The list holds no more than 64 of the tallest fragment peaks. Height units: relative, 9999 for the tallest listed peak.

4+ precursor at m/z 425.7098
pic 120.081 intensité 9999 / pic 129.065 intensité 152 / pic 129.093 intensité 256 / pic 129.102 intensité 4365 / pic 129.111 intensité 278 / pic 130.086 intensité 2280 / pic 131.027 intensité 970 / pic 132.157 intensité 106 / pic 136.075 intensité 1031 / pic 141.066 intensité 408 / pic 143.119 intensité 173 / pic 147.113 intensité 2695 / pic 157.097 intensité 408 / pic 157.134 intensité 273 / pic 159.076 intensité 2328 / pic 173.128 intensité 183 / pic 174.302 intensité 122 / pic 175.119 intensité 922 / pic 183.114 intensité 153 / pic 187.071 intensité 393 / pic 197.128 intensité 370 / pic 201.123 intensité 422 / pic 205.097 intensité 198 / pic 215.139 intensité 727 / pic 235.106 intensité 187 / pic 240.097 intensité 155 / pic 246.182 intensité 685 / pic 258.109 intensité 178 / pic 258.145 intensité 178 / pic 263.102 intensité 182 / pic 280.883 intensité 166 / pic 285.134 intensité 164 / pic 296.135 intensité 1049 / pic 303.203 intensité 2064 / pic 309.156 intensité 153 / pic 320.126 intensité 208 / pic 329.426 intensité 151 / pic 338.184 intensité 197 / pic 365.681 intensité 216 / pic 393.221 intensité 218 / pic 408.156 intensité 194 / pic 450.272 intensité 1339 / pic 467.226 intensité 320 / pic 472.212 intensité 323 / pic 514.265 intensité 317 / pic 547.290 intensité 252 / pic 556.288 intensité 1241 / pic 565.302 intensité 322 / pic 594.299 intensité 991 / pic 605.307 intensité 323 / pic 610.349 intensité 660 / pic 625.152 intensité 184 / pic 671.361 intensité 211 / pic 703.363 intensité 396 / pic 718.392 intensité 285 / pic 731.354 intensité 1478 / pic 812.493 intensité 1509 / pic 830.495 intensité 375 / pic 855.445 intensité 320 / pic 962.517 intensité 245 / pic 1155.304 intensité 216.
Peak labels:
  147.11 y1 +K
  246.18 y2 +V
  303.20 y3 +G
  450.27 y4 +F
  565.30 y5 +D
  159.08 b1 +(+57.02)-T
  296.14 b2 +H
  594.30 b5 +IGQ
  731.35 b6 +H
  129.10 y1-H2O
  130.09 y1-NH3
  547.29 y5-H2O
  703.36 a6
  157.10 int(GV)
  205.10 int(FG)
  235.11 int(FD-CO)
  240.10 int(QE-H2O)
  258.11 int(QE)
  263.10 int(FD)
  320.13 int(DFG)
  120.08 immonium F
Candidates, best first:
* (+57.02)-THIGQHQEFDFGVK - 90%
Formula: C76H110N22O23 | Calculated mass: 1698.8114 Da | Error: -0.8 ppm | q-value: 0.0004 | Measured neutral mass: 1698.810 Da | Residues whose order the peaks leave open: I3-Q5, Q7-F9

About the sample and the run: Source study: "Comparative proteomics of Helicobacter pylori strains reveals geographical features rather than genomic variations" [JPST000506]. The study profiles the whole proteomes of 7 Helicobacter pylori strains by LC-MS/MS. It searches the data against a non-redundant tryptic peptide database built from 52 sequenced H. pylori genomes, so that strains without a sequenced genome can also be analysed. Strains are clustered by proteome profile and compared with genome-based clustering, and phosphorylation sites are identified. Sample details: organism: Helicobacter pylori. The peptides result from digestion with trypsin.